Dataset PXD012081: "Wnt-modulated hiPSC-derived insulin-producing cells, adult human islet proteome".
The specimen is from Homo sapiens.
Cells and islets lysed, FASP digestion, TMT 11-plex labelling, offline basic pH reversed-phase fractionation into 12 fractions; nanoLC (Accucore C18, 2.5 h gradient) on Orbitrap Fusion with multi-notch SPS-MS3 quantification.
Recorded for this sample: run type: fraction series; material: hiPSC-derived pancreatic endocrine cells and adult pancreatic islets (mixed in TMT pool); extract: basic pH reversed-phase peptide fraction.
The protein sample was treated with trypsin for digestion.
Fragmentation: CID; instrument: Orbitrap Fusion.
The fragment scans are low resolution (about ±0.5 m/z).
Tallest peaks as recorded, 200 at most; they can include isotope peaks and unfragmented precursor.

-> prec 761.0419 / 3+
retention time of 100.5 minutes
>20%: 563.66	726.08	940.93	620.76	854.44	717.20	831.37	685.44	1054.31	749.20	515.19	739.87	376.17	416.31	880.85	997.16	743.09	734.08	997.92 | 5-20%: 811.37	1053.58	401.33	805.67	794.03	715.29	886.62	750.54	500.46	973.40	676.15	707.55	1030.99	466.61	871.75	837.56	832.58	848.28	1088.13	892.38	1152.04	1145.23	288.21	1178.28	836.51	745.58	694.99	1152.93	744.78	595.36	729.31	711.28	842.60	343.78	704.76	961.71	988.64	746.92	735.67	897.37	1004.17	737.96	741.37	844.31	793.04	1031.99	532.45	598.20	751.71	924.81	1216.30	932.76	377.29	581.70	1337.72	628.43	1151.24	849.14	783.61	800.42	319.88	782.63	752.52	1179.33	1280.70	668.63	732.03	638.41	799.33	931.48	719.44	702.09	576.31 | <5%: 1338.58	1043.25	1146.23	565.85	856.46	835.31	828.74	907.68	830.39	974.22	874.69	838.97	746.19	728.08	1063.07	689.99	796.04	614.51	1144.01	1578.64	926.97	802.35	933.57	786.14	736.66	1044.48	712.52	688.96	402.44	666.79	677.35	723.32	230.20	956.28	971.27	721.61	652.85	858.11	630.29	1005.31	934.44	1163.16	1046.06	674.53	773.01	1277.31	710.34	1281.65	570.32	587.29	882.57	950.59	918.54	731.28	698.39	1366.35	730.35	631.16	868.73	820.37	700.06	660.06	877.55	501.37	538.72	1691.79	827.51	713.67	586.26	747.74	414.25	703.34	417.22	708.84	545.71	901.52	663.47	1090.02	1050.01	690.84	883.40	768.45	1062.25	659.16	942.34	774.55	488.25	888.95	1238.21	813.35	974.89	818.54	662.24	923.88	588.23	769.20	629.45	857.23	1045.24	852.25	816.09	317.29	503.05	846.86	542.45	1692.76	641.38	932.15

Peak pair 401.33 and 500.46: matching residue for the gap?
The interval measures 99.13 and matches valine (V), residue mass 99.07.

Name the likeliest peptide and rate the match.
(tmt)-SVPGFNPDSM(ox)C(cam)ESQVIIR
Confidence in the match: 99%

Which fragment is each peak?
726.08: y12 2+
940.93: b15 2+
717.20: b5
831.37: b6
1054.31: b17 2+
416.31: b2 or b6 2+
401.33: y3
715.29: y6
500.46: y4
288.21: y2
628.43: y5
402.44: y3 M+1
570.32: b4
501.37: y4 M+1
629.45: y5 M+1

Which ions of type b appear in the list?
b4, b5, b6, b15 and b17.